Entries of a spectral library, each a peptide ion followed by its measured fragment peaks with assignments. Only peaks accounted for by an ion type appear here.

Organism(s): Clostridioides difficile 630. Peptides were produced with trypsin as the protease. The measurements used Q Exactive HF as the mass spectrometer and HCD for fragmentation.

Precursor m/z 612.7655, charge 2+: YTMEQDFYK
-----
102.056; 6 [immonium E]
104.053; 10 [immonium M]
120.081; 14 [immonium F]
129.103; 19 [y1-H2O]
130.087; 9 [y1-NH3]
136.076; 100 [immonium Y]
147.113; 17 [y1]
205.101; 6 [int(TM-CO)]
233.096; 6 [int(TM)]
237.124; 37 [a2]
247.109; 8 [b2-H2O]
261.091; 5 [int(ME)]
265.119; 13 [b2]
310.176; 10 [y2]
457.245; 11 [y3]
504.177; 6 [int(MEQD)]
572.270; 8 [y4]
683.301; 7 [y5-NH3]
700.329; 10 [y5]
811.366; 7 [y6-H2O]
829.373; 21 [y6]
960.414; 33 [y7]
1061.462; 16 [y8]
-----
ID confidence: 99%

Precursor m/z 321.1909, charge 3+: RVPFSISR
-----
112.087; 6 [immonium R-NH3]
120.081; 28 [b2-NH3 2+]
157.109; 8 [y1-H2O]
158.093; 9 [y1-NH3]
169.134; 44 [int(VP-CO)]
175.119; 35 [y1]
197.128; 8 [int(VP)]
228.182; 29 [a2]
239.150; 3 [b2-NH3]
245.125; 14 [y2-NH3]
256.177; 100 [b2]
262.151; 38 [y2]
375.236; 20 [y3]
462.267; 45 [y4]
472.307; 20 [a4]
500.299; 17 [b4]
569.316; 11 [b5-H2O]
587.327; 6 [b5]
591.327; 3 [y5-H2O]
609.338; 3 [y5]
-----
ID confidence: 99%

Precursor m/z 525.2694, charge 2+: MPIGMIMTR
-----
104.053; 28 [immonium M]
175.120; 14 [y1]
183.150; 38 [int(PI-CO)]
201.106; 13 [a2]
211.145; 9 [int(PI)]
229.100; 6 [b2]
268.167; 7 [int(PIG)]
302.153; 3 [int(IGM)]
342.186; 15 [b3]
399.207; 3 [b4]
407.208; 4 [y3]
459.747; 13 [y8 2+]
520.293; 10 [y4]
651.332; 11 [y5]
708.353; 100 [y6]
821.435; 55 [y7]
918.494; 36 [y8]
-----
ID confidence: 99%

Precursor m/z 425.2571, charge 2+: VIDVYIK
-----
129.102; 27 [y1-H2O]
130.086; 18 [y1-NH3]
136.076; 70 [immonium Y]
147.113; 32 [y1]
185.165; 100 [a2]
187.109; 10 [int(DV-CO)]
201.124; 9 [int(ID-CO)]
213.160; 13 [b2]
215.102; 22 [int(DV)]
229.119; 8 [int(ID)]
242.187; 4 [y2-H2O]
260.197; 33 [y2]
263.138; 7 [int(VY)]
328.186; 18 [b3]
378.166; 54 [int(DVY)]
423.261; 26 [y3]
491.252; 12 [int(IDVY)]
522.332; 18 [y4]
637.357; 67 [y5]
750.441; 31 [y6]
-----
ID confidence: 99%

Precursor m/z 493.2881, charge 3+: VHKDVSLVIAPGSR
-----
110.072; 8 [immonium H]
157.134; 6 [int(IA-CO)]
173.129; 55 [int(SL-CO)]
175.120; 17 [y1]
185.129; 6 [int(IA)]
185.165; 11 [int(LV-CO)]
201.124; 15 [int(SL)]
208.617; 40 [y4 2+]
213.160; 7 [int(LV)]
237.135; 17 [b2]
319.173; 12 [y3]
390.226; 8 [b7 2+]
399.199; 19 [y4-NH3]
416.226; 100 [y4]
487.263; 70 [y5]
579.328; 10 [b5]
600.347; 75 [y6]
666.356; 7 [b6]
699.417; 18 [y7]
761.439; 8 [b7-H2O]
779.442; 27 [b7]
878.509; 21 [b8]
-----
ID confidence: 99%